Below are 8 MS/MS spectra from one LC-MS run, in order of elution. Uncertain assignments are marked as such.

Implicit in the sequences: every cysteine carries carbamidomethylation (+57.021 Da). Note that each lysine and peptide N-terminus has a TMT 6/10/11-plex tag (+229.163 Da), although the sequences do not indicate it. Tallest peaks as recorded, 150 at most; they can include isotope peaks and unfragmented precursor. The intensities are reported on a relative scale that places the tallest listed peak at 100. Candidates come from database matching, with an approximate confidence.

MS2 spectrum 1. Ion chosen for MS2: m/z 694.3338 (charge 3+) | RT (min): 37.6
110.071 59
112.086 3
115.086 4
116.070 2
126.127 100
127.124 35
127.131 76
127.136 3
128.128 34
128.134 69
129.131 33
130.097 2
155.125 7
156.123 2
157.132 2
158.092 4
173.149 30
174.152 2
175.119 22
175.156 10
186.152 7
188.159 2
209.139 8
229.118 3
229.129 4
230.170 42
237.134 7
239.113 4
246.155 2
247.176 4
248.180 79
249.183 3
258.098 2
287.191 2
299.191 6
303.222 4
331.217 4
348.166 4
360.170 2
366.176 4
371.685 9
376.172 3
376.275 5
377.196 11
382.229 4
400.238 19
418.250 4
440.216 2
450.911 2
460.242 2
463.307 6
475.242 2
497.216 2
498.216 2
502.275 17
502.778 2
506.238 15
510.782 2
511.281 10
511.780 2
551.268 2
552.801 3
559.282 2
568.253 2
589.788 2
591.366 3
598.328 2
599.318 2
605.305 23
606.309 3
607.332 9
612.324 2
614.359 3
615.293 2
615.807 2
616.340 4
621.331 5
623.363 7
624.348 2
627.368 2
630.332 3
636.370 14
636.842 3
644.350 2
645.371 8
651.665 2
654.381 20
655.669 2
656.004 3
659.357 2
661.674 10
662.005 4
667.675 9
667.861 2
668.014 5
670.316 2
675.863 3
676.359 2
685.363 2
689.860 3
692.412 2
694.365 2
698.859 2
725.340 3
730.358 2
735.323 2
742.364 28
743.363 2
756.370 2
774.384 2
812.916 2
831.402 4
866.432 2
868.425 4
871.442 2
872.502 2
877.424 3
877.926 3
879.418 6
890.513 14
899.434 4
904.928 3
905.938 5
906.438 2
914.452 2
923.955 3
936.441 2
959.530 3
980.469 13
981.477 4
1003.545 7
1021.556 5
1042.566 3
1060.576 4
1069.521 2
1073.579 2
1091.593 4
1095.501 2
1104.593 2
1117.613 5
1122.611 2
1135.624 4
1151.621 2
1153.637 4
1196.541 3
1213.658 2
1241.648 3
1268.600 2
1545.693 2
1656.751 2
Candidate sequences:
#1 ARSTS(ph)ATDTHHVEMAR with an M+2 precursor (60%)
#2 ARS(ph)TSATDTHHVEMAR with an M+2 precursor (20%)
#3 ARST(ph)SATDTHHVEMAR with an M+2 precursor (10%)
These differ only in where the modification sits.
Labelled peaks (first sequence):
* 175.119 = y1
* 246.155 = y2
* 377.196 = y3
* 506.238 = y4
* 605.305 = y5
* 742.364 = y6
* 371.685 = y6^2
* 879.418 = y7
* 440.216 = y7^2
* 980.469 = y8
* 1095.501 = y9
* 1196.541 = y10
* 158.092 = y1-17
* 229.129 = y2-17
* 360.170 = y3-17
* 725.340 = y6-17
* 868.425 = b14-98^2
* 348.166 = int. HVE-18
* 366.176 = int. HVE
* 376.172 = int. THH
* 475.242 = int. THHV
* 497.216 = int. HVEM
* 110.071 = imm H
* 112.086 = imm R-17
* 230.170 = intact tag
* 126.127 = reporter ion
* 127.124 = reporter ion
* 127.131 = reporter ion
* 127.136 = reporter ion
* 128.128 = reporter ion
* 128.134 = reporter ion
* 129.131 = reporter ion
* 606.309 = y5 iso1
* 743.363 = y6 iso1
* 981.477 = y8 iso1

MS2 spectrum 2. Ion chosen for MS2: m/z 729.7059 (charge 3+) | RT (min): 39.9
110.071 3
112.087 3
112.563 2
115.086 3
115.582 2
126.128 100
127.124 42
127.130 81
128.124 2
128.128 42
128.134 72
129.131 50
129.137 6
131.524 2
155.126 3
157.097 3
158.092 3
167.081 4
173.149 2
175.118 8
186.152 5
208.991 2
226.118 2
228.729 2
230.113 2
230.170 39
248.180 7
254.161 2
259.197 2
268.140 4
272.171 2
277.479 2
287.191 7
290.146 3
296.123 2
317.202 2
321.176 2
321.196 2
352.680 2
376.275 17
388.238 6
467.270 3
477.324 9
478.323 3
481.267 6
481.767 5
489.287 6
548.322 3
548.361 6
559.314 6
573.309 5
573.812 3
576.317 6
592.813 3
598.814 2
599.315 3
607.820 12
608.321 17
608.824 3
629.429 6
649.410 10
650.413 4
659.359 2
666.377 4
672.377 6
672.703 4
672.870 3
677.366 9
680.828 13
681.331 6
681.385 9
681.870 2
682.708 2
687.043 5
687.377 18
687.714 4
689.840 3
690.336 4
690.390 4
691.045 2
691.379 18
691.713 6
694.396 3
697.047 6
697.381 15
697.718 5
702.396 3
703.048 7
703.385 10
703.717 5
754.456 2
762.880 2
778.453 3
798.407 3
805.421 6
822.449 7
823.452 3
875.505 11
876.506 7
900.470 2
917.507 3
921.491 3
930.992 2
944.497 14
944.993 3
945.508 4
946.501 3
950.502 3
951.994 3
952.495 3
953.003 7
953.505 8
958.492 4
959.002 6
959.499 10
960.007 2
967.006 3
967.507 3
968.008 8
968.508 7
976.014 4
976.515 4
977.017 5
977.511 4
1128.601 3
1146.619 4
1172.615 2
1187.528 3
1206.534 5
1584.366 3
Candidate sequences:
#1 GTTSTQRPSS(ph)PETATK (98%)
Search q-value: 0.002
Labelled peaks:
* 376.275 = y1
* 477.324 = y2
* 548.361 = y3
* 649.410 = y4
* 778.453 = y5
* 875.505 = y6
* 287.191 = b1
* 388.238 = b2
* 489.287 = b3
* 576.317 = b4
* 677.366 = b5
* 805.421 = b6
* 481.267 = b7^2
* 573.309 = b9^2
* 659.359 = b5-18
* 944.497 = b7-17
* 607.820 = b10-98^2
* 259.197 = a1
* 548.322 = a4
* 697.047 = prec-98^3
* 112.087 = imm R-17
* 230.170 = intact tag
* 126.128 = reporter ion
* 127.124 = reporter ion
* 127.130 = reporter ion
* 128.124 = reporter ion
* 128.128 = reporter ion
* 128.134 = reporter ion
* 129.131 = reporter ion
* 129.137 = reporter ion
* 478.323 = y2 iso1
* 481.767 = b7^2 iso1
* 573.812 = b9^2 iso1
* 608.321 = b10-98^2 iso1
* 608.824 = b10-98^2 iso2
* 650.413 = y4 iso1
* 876.506 = y6 iso1
* 945.508 = b7-17 iso1

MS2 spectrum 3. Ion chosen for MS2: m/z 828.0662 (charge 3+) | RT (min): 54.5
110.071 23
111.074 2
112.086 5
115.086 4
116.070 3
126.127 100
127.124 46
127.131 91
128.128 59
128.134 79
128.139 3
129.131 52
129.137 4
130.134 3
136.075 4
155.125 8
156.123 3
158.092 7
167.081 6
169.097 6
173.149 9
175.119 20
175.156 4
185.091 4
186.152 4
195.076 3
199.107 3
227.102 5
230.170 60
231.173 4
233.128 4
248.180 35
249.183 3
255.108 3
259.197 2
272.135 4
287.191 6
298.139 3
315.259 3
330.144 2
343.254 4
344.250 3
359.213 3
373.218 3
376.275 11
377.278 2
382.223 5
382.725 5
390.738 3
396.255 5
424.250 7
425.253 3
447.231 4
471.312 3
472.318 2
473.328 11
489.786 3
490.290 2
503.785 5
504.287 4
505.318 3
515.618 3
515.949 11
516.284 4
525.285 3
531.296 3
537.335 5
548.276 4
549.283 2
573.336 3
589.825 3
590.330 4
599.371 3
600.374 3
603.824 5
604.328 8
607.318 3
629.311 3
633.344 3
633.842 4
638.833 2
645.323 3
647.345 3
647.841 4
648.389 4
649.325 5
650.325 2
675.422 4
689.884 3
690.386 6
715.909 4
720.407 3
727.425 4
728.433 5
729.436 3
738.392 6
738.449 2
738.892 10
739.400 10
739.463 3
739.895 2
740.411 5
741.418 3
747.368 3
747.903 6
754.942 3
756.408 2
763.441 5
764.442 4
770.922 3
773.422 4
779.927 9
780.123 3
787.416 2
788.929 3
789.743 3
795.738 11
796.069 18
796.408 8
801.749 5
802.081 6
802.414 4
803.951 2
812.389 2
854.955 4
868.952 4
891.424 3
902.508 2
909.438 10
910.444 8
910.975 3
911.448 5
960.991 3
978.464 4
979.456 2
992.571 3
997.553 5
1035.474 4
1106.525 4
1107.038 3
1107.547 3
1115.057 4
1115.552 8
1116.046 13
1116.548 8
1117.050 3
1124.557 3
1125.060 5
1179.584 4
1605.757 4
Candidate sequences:
#1 GHLSRPEAQ(deam)S(ph)LSPYTTSANR (50%)
#2 GHLSRPEAQSLS(ph)PYTTSANR with an M+1 precursor (35%)
Labelled peaks (first sequence):
* 175.119 = y1
* 447.231 = y4
* 548.276 = y5
* 649.325 = y6
* 812.389 = y7
* 909.438 = y8
* 287.191 = b1
* 424.250 = b2
* 537.335 = b3
* 390.738 = b5^2
* 503.785 = b7^2
* 603.824 = b9^2
* 158.092 = y1-17
* 272.135 = y2-17
* 891.424 = y8-18
* 978.464 = y9-18
* 979.456 = y9-17
* 763.441 = b5-17
* 382.223 = b5-17^2
* 738.392 = b12-98^2
* 259.197 = a1
* 396.255 = a2
* 298.139 = int. PEA
* 110.071 = imm H
* 112.086 = imm R-17
* 136.075 = imm Y
* 230.170 = intact tag
* 126.127 = reporter ion
* 127.124 = reporter ion
* 127.131 = reporter ion
* 128.128 = reporter ion
* 128.134 = reporter ion
* 128.139 = reporter ion
* 129.131 = reporter ion
* 129.137 = reporter ion
* 130.134 = reporter ion
* 111.074 = imm H iso1
* 231.173 = intact tag iso1
* 382.725 = b5-17^2 iso1
* 425.253 = b2 iso1
* 504.287 = b7^2 iso1
* 549.283 = y5 iso1
* 604.328 = b9^2 iso1
* 650.325 = y6 iso1
* 738.892 = b12-98^2 iso1
* 739.400 = b12-98^2 iso2
* 764.442 = b5-17 iso1
* 910.444 = y8 iso1
* 911.448 = y8 iso2

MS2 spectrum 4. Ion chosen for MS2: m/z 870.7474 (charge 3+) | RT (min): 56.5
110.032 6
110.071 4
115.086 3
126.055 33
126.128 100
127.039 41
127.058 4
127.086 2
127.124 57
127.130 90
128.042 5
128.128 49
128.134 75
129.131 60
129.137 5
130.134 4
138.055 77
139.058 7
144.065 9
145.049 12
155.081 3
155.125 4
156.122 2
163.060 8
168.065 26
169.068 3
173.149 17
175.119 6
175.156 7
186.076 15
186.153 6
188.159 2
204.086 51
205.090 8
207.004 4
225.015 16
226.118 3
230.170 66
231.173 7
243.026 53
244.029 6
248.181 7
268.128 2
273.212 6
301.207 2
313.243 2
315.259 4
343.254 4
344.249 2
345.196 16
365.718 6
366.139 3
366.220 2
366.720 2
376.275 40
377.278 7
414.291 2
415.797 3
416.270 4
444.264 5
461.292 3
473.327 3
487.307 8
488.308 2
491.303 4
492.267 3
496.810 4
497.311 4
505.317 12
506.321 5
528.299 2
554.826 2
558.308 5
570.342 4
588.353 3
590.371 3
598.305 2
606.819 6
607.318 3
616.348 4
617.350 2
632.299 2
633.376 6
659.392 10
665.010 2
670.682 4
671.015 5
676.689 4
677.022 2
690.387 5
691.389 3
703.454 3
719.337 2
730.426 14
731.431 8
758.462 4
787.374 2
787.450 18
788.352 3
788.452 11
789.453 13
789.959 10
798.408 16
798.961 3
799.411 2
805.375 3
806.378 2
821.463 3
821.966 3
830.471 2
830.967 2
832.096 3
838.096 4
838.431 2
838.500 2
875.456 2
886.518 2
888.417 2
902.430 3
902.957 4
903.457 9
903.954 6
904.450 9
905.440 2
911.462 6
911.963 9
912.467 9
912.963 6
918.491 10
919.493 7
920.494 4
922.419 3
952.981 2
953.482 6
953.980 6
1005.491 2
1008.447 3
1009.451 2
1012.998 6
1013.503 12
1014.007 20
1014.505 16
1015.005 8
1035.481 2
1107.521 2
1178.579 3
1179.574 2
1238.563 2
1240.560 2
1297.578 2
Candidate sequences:
#1 ALSSAVQAS(ph)PTSPGGSPSSPSSGQR with an M+1 precursor (35%)
#2 ALSSAVQASPTSPGGS(ph)PSSPSSGQR with an M+1 precursor (15%)
#3 ALSSAVQASPTS(ph)PGGSPSSPSSGQR with an M+1 precursor (5%)
These differ only in where the modification sits.
Labelled peaks (first sequence):
* 175.119 = y1
* 805.375 = y8
* 902.430 = y9
* 301.207 = b1
* 414.291 = b2
* 588.353 = b4
* 659.392 = b5
* 758.462 = b6
* 886.518 = b7
* 787.374 = y8-18
* 788.352 = y8-17
* 570.342 = b4-18
* 1107.521 = b9-17
* 273.212 = a1
* 473.327 = a3
* 230.170 = intact tag
* 126.128 = reporter ion
* 127.124 = reporter ion
* 127.130 = reporter ion
* 128.128 = reporter ion
* 128.134 = reporter ion
* 129.131 = reporter ion
* 129.137 = reporter ion
* 130.134 = reporter ion
* 231.173 = intact tag iso1
* 806.378 = y8 iso1

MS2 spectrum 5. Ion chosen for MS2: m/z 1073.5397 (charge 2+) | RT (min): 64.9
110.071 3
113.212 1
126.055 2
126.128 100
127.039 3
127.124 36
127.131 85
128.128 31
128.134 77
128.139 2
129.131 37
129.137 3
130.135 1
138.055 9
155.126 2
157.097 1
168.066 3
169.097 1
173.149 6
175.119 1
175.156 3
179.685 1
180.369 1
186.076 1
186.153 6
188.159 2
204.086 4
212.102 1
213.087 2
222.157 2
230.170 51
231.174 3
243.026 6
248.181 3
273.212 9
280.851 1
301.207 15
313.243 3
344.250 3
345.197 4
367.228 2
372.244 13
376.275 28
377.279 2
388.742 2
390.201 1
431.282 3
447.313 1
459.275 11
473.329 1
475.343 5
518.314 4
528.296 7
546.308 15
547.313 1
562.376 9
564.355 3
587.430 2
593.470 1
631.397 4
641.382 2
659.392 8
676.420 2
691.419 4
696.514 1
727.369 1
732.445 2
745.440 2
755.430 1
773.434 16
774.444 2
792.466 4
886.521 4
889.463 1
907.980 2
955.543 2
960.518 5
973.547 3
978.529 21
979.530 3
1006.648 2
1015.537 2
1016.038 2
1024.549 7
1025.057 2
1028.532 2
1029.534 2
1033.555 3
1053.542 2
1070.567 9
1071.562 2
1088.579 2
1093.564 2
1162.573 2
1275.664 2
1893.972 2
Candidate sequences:
#1 AASSLNLS(ph)N(deam)GETESVK (90%)
Labelled peaks:
* 376.275 = y1
* 475.343 = y2
* 562.376 = y3
* 691.419 = y4
* 792.466 = y5
* 978.529 = y7
* 1093.564 = y8
* 301.207 = b1
* 372.244 = b2
* 459.275 = b3
* 546.308 = b4
* 659.392 = b5
* 773.434 = b6
* 886.521 = b7
* 960.518 = y7-18
* 1162.573 = y9-98
* 1275.664 = y10-98
* 528.296 = b4-18
* 641.382 = b5-18
* 755.430 = b6-18
* 955.543 = b8-98
* 1070.567 = b9-98
* 273.212 = a1
* 344.250 = a2
* 431.282 = a3
* 518.314 = a4
* 631.397 = a5
* 745.440 = a6
* 1024.549 = prec-98^2
* 230.170 = intact tag
* 126.128 = reporter ion
* 127.124 = reporter ion
* 127.131 = reporter ion
* 128.128 = reporter ion
* 128.134 = reporter ion
* 128.139 = reporter ion
* 129.131 = reporter ion
* 129.137 = reporter ion
* 130.135 = reporter ion
* 231.174 = intact tag iso1
* 377.279 = y1 iso1
* 547.313 = b4 iso1
* 774.444 = b6 iso1
* 979.530 = y7 iso1
* 1025.057 = prec-98^2 iso1
* 1071.562 = b9-98 iso1

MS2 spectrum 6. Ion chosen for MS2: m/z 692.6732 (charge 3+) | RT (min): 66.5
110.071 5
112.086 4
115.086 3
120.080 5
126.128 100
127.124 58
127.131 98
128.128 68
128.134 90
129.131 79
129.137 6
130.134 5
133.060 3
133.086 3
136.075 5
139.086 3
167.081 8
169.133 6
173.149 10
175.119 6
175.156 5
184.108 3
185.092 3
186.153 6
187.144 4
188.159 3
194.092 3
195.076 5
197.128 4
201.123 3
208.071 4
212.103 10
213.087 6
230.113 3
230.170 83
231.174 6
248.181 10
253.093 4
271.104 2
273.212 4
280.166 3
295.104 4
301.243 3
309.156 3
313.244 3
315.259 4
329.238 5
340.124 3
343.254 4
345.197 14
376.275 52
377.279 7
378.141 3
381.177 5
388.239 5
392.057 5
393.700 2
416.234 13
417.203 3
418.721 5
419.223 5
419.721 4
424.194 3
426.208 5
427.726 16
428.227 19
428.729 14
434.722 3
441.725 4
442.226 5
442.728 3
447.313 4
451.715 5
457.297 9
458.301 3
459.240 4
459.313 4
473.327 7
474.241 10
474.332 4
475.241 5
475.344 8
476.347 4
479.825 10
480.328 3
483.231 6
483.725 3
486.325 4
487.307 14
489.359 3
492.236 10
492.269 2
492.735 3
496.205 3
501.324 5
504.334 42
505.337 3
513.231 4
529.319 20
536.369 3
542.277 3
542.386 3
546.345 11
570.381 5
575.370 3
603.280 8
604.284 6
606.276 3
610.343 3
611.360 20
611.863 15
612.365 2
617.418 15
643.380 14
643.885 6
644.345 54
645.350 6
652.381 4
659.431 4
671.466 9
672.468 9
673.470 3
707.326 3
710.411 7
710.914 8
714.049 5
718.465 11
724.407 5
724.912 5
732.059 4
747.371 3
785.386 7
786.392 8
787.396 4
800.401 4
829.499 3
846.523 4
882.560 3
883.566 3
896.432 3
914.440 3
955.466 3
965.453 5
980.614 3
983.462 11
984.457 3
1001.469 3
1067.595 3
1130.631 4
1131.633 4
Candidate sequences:
#1 DALDSS(ph)NSMQTIQK (50%)
#2 DALDS(ph)SNSMQTIQK (30%)
#3 DALDSSNS(ph)MQTIQK (20%)
These differ only in where the modification sits.
Labelled peaks (first sequence):
* 376.275 = y1
* 504.334 = y2
* 617.418 = y3
* 718.465 = y4
* 846.523 = y5
* 345.197 = b1
* 416.234 = b2
* 529.319 = b3
* 644.345 = b4
* 486.325 = y2-18
* 487.307 = y2-17
* 829.499 = y5-17
* 800.401 = b6-98
* 914.440 = b7-98
* 1001.469 = b8-98
* 388.239 = a2
* 501.324 = a3
* 474.241 = int. MQTI
* 230.170 = intact tag
* 126.128 = reporter ion
* 127.124 = reporter ion
* 127.131 = reporter ion
* 128.128 = reporter ion
* 128.134 = reporter ion
* 129.131 = reporter ion
* 129.137 = reporter ion
* 130.134 = reporter ion
* 231.174 = intact tag iso1
* 377.279 = y1 iso1
* 475.241 = int. MQTI iso1
* 505.337 = y2 iso1
* 645.350 = b4 iso1

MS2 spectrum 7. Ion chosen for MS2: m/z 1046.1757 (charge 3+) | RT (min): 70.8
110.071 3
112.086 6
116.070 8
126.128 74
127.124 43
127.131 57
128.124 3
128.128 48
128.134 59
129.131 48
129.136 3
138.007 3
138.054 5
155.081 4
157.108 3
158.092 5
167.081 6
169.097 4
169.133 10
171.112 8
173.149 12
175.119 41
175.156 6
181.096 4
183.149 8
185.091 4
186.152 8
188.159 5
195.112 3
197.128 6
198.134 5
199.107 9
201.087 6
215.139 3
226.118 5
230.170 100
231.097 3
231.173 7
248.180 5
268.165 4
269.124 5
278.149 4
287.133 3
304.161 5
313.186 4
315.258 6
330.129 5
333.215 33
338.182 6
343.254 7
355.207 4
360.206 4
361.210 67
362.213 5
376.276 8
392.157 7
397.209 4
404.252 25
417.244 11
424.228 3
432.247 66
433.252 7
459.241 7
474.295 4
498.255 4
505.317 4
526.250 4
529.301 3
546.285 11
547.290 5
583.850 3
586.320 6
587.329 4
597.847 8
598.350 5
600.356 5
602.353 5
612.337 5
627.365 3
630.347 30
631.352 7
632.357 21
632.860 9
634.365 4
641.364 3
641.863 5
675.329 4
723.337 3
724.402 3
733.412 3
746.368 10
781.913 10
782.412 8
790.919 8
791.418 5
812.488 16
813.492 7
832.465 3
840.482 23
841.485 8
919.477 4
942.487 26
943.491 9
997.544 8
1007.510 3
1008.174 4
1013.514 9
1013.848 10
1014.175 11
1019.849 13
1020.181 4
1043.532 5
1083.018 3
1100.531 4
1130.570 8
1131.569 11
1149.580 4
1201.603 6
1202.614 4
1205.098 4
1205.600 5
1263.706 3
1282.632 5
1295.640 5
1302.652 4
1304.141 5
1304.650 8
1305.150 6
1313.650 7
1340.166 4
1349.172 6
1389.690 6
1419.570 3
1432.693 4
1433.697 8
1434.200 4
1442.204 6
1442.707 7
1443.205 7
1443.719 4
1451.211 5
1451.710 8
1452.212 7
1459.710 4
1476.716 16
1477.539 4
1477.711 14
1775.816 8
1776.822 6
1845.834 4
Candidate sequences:
#1 MAPTPIPTRSPSDSSTAST(ph)PVAEQ(deam)IER (90%)
Labelled peaks:
* 175.119 = y1
* 304.161 = y2
* 417.244 = y3
* 546.285 = y4
* 675.329 = y5
* 746.368 = y6
* 942.487 = y8
* 361.210 = b1
* 432.247 = b2
* 529.301 = b3
* 630.347 = b4
* 840.482 = b6
* 597.847 = b9^2
* 641.364 = b10^2
* 790.919 = b13^2
* 1007.510 = b18^2
* 157.108 = y1-18
* 158.092 = y1-17
* 287.133 = y2-17
* 1205.098 = y23-98^2
* 1304.141 = y25-98^2
* 612.337 = b4-18
* 1263.706 = b10-18
* 632.357 = b10-18^2
* 724.402 = b12-18^2
* 781.913 = b13-18^2
* 333.215 = a1
* 404.252 = a2
* 602.353 = a4
* 812.488 = a6
* 1013.514 = prec-98^3
* 167.081 = int. SP-18
* 169.097 = int. AP
* 169.133 = int. PV-28
* 171.112 = int. VA
* 181.096 = int. PT-18
* 185.091 = int. SP
* 197.128 = int. PV
* 199.107 = int. PT
* 201.087 = int. AE
* 268.165 = int. PVA
* 330.129 = int. AEQ(deam)
* 355.207 = int. PTR
* 397.209 = int. PVAE
* 526.250 = int. PVAEQ(deam)
* 112.086 = imm R-17
* 230.170 = intact tag
* 126.128 = reporter ion
* 127.124 = reporter ion
* 127.131 = reporter ion
* 128.124 = reporter ion
* 128.128 = reporter ion
* 128.134 = reporter ion
* 129.131 = reporter ion
* 129.136 = reporter ion
* 231.173 = intact tag iso1
* 362.213 = b1 iso1
* 433.252 = b2 iso1
* 547.290 = y4 iso1
* 598.350 = b9^2 iso1
* 631.352 = b4 iso1
* 632.860 = b10-18^2 iso1
* 641.863 = b10^2 iso1
* 782.412 = b13-18^2 iso1
* 791.418 = b13^2 iso1
* 813.492 = a6 iso1
* 841.485 = b6 iso1
* 943.491 = y8 iso1
* 1013.848 = prec-98^3 iso1
* 1014.175 = prec-98^3 iso2
* 1205.600 = y23-98^2 iso1
* 1304.650 = y25-98^2 iso1
* 1305.150 = y25-98^2 iso2

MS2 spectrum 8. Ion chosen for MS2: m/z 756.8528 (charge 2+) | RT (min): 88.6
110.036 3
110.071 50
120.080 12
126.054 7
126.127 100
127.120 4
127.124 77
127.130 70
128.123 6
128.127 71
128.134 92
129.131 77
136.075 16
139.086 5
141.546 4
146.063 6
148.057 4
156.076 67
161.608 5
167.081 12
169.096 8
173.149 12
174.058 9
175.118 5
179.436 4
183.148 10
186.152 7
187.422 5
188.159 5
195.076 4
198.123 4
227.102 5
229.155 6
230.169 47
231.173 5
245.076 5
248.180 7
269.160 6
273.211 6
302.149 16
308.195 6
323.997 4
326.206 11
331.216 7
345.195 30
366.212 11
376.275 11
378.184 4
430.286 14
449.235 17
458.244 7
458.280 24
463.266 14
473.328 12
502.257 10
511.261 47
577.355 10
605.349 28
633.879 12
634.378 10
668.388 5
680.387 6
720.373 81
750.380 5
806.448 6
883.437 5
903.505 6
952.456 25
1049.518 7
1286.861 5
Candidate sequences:
#1 DLFDYS(ph)PPLH (99%)
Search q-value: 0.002
Labelled peaks:
* 156.076 = y1
* 269.160 = y2
* 366.212 = y3
* 463.266 = y4
* 345.195 = b1
* 458.280 = b2
* 605.349 = b3
* 720.373 = b4
* 883.437 = b5
* 952.456 = b6-98
* 1049.518 = b7-98
* 430.286 = a2
* 577.355 = a3
* 308.195 = int. PPL
* 110.071 = imm H
* 120.080 = imm F
* 136.075 = imm Y
* 230.169 = intact tag
* 126.127 = reporter ion
* 127.120 = reporter ion
* 127.124 = reporter ion
* 127.130 = reporter ion
* 128.123 = reporter ion
* 128.127 = reporter ion
* 128.134 = reporter ion
* 129.131 = reporter ion
* 231.173 = intact tag iso1

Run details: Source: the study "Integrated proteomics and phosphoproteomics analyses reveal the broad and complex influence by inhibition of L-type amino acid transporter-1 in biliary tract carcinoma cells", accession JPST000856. Taxonomy: Homo sapiens. Sample details: strain: HuCCT1; material: biliary tract cancer cells; extract: IMAC phosphopeptide enrichment. Proteins were cut into peptides with trypsin. Run on Q Exactive.